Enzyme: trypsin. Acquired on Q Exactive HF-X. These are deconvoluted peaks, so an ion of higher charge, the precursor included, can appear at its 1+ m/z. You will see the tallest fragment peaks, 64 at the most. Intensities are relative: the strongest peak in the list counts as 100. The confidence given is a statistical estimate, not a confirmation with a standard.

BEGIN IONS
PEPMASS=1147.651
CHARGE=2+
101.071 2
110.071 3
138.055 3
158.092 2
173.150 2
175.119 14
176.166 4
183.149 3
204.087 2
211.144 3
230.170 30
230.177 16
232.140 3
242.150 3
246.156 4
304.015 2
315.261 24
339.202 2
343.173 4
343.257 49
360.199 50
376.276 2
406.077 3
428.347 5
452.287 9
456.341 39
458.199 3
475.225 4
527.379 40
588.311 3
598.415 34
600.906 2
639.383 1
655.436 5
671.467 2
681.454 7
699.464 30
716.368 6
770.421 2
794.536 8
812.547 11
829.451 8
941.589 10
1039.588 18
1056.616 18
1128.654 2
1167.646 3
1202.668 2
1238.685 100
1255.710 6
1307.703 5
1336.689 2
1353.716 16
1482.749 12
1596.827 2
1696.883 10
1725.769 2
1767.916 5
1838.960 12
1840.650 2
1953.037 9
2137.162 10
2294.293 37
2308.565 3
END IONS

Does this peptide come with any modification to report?
Yes, as follows: a TMT 6/10/11-plex tag on the N-terminus and deamidation on N8.

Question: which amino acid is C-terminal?
Arginine (R)

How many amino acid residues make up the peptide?
19 amino acid residues.

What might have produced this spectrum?
(tmt)-IIAATIEN(deam)AQPILQIDNAR (0.99)

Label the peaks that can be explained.
y1 (175.12), y2 (246.16), y3 (360.20), y4 (475.23), y5 (588.31), y6 (716.37), y7 (829.45), y9 (1039.59), y10 (1167.65), y11 (1238.69), y12 (1353.72), y13 (1482.75), y15 (1696.88), y16 (1767.92), y17 (1838.96), b1 (343.26), b2 (456.34), b3 (527.38), b4 (598.42), b5 (699.46), b6 (812.55), b7 (941.59), b8 (1056.62), b10 (1255.71), y1-NH3 (158.09), y3-NH3 (343.17), y4-NH3 (458.20), y12-NH3 (1336.69), b5-H2O (681.45), b6-H2O (794.54), a1 (315.26), a2 (428.35), a5 (671.47), precursor (2294.29), internal PI-CO (183.15), internal PI (211.14), internal LQ (242.15), internal QPI (339.20), internal QPIL (452.29), imm(Q) (101.07), cleaved tag (230.17)

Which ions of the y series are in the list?
y1, y2, y3, y4, y5, y6, y7, y9, y10, y11, y12, y13, y15, y16 and y17.

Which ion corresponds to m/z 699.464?
m/z 699.464 is assigned as b5, that is, the first 5 residues (IIAAT), charge 1+.